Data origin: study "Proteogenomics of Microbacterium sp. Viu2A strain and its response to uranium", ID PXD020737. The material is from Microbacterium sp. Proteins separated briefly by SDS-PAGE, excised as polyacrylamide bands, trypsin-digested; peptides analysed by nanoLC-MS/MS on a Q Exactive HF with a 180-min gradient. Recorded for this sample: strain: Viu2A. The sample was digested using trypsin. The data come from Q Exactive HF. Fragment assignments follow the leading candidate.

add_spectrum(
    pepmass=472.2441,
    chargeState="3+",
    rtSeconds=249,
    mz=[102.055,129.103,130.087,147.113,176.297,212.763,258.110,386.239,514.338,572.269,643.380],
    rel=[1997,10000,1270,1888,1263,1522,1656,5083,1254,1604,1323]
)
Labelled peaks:
m/z 102.055: immonium E
m/z 129.103: y1-H2O+
m/z 130.087: y1-NH3+
m/z 147.113: y1+
m/z 258.110: ADA internal
m/z 386.239: y4+
m/z 514.338: y5+
m/z 572.269: b6+
m/z 643.380: y6+
Shortlist:
* KADAADEAEKPAAK, 0.90
Modifications: none; Precursor error: +0.4 ppm; Share of listed intensity explained: 90%; Cleavages seen: 5 of 13; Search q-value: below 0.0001; Protein match: Trigger factor (tig, A0A4Y4B2X6); Residues: 459-472